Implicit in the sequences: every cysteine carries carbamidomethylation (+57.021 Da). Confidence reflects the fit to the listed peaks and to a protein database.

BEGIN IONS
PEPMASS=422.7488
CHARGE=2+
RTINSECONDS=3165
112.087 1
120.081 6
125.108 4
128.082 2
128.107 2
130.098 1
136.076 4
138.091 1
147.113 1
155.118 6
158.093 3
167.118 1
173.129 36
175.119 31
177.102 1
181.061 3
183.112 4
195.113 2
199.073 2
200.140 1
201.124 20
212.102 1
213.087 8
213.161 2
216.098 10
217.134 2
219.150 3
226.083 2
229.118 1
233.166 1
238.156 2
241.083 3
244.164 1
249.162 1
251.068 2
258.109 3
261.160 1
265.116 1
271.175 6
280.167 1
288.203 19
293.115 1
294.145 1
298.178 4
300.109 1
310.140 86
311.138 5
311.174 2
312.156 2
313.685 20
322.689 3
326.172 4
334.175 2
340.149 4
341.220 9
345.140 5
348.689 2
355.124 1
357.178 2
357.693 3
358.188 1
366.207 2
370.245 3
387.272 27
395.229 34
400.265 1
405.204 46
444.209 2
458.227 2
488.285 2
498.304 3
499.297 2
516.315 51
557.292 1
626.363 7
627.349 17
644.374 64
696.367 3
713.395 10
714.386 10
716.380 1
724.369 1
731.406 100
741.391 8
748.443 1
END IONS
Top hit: LSQEVLR
Match confidence: confident
Lower-ranked matches: -
Modified residues: none; Molecular formula: C36H65N11O12; Calculated monoisotopic mass: 843.4814 Da; Mass error: +1.9 ppm; Share of listed intensity explained: 62%; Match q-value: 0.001; Protein match: Stimulator of interferon genes protein (STING1, Q86WV6); Residues: 325-331; Precursor neutral mass: 843.483 Da; Cleavage: one end was not made by the enzyme; Stretches of unproven order: none
Annotation: 112.087: imm. R-NH3, 158.093: y1-NH3, 173.129: a2, 175.119: y1, 183.112: b2-H2O, 201.124: b2, 213.161: int. VL, 216.098: int. SQ, 229.118: int. EV, 258.109: int. QE, 271.175: y2-NH3, 288.203: y2, 311.174: b3-H2O, 312.156: b3-NH3, 313.685: y5-H2O^2, 322.689: y5^2, 345.140: int. SQE, 357.178: int. QEV, 357.693: y6-NH3^2, 366.207: y6^2, 370.245: y3-NH3, 387.272: y3, 444.209: int. SQEV, 458.227: b4, 498.304: y4-H2O, 516.315: y4, 557.292: b5, 626.363: y5-H2O, 627.349: y5-NH3, 644.374: y5, 713.395: y6-H2O, 714.386: y6-NH3, 731.406: y6

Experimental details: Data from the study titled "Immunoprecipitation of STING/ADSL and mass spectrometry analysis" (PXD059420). Derived from Homo sapiens. The sample: strain: BT-549; material: cells; genotype: Flag-STING expression; treatment: anti-Flag immunoprecipitation. Proteins were cut into peptides with trypsin. The peptide ions were fragmented by HCD; the mass spectrometer was LTQ Orbitrap Elite.